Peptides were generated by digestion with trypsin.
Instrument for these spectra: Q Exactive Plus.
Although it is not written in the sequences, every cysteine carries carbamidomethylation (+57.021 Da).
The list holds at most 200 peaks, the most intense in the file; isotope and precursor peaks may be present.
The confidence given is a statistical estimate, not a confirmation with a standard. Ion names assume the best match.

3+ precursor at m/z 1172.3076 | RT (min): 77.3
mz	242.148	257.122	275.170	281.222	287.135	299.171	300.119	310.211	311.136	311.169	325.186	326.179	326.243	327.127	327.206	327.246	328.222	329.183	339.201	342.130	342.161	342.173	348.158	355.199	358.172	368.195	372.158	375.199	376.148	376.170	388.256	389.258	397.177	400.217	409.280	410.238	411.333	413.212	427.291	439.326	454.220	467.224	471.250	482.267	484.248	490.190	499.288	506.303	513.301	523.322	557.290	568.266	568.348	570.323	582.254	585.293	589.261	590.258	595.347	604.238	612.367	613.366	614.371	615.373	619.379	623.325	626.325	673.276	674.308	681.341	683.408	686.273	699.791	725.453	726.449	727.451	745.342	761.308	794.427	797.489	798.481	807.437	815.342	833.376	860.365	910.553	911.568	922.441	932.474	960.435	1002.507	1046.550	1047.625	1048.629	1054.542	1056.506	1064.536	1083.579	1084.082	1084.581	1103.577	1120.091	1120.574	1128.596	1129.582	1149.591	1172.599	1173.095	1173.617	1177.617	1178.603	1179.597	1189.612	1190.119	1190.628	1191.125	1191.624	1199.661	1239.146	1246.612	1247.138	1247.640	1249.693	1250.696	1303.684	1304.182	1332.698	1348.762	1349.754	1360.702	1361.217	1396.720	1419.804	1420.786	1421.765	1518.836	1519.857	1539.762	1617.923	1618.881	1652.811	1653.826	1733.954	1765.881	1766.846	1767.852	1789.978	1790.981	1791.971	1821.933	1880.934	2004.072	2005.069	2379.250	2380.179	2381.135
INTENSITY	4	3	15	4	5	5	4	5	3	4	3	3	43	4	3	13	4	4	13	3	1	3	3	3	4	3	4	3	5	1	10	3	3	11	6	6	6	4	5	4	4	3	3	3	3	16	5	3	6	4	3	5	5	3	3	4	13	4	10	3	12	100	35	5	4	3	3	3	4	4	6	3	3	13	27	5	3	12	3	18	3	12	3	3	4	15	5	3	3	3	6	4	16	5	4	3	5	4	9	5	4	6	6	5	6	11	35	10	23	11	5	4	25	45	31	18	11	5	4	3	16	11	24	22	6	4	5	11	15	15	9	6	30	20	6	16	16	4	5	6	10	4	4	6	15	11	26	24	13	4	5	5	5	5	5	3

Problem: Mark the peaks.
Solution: [(275.170, "y3"), (388.256, "y4"), (613.366, "y6"), (726.449, "y7"), (797.489, "y8"), (910.553, "y9"), (1047.625, "y10"), (1249.693, "y12"), (1348.762, "y13"), (1419.804, "y14"), (1518.836, "y15"), (1617.923, "y16"), (1789.978, "y18"), (1083.579, "y21++"), (1189.612, "y23++"), (326.243, "b3"), (439.326, "b4"), (725.453, "b7"), (1349.754, "b14"), (499.288, "y5-NH3"), (1332.698, "b14-NH3"), (1765.881, "b18-NH3"), (1880.934, "b19-NH3"), (411.333, "a4"), (242.148, "int(QL)"), (257.122, "int(NAA)"), (287.135, "int(TNA)"), (299.171, "int(AGGL)"), (310.211, "int(IIT-H2O)"), (311.169, "int(ITN-H2O)"), (325.186, "int(LNP)"), (327.127, "int(NPD)"), (328.222, "int(IIT)"), (329.183, "int(ITN)"), (339.201, "int(LPQ)"), (342.173, "int(GGLN)"), (358.172, "int(TNAA)"), (376.148, "int(PDY)"), (400.217, "int(ITNA)"), (410.238, "int(ALPQ)"), (427.291, "int(VIIT)"), (490.190, "int(NPDY)"), (589.261, "int(PDYNV)"), (327.246, "b3 13C"), (389.258, "y4 13C"), (614.371, "y6 13C"), (615.373, "y6 13C2"), (727.451, "y7 13C"), (1048.629, "y10 13C"), (1084.082, "y21++ 13C"), (1084.581, "y21++ 13C2"), (1190.119, "y23++ 13C"), (1190.628, "y23++ 13C2"), (1191.125, "y23++ 13C3"), (1250.696, "y12 13C"), (1790.981, "y18 13C"), (1791.971, "y18 13C2")]

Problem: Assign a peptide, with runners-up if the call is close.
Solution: IVIITNAAGGLNPDYNVGDVVAVSDHLALPQLAGK - 99%